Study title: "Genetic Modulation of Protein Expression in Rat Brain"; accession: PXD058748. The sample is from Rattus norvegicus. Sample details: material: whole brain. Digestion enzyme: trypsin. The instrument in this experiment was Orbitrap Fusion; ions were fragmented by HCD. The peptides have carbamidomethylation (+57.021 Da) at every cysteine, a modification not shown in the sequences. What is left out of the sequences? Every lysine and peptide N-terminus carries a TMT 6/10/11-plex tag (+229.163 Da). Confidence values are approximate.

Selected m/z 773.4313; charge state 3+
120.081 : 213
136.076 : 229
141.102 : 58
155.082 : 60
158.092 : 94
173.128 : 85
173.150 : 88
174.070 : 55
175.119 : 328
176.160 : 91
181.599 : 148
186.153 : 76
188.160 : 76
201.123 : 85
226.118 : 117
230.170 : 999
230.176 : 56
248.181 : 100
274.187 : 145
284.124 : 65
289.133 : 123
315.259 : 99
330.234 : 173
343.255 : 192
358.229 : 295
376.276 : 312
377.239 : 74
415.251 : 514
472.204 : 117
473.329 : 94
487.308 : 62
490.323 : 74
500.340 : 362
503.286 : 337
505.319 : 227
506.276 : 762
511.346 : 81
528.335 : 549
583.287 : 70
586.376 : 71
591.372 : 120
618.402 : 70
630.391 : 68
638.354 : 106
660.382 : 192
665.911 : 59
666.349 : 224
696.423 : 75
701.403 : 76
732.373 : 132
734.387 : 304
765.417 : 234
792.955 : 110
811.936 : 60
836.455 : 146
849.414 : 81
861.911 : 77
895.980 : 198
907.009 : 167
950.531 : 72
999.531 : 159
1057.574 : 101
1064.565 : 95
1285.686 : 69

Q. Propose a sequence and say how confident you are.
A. QGLPATSDIKDIDSLMR
ID confidence: secure, 99%
Next best: -

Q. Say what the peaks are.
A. 230.170 -> intact tag, 506.276 -> y4, 528.335 -> b3, 415.251 -> b2, 500.340 -> a3, 175.119 -> y1, 734.387 -> y6, 358.229 -> b1, 895.980 -> y14²⁺, 660.382 -> y9²⁺, 330.234 -> a1, 907.009 -> b13²⁺, 999.531 -> b8, 289.133 -> y2-NH3, 472.204 -> int. PATSD, 792.955 -> b11²⁺, 158.092 -> y1-NH3, 201.123 -> int. SL, 173.128 -> int. SL-CO, 849.414 -> y7, 701.403 -> int. DIKD, 696.423 -> b5, 950.531 -> b14²⁺, 586.376 -> int. DIK, 811.936 -> y12²⁺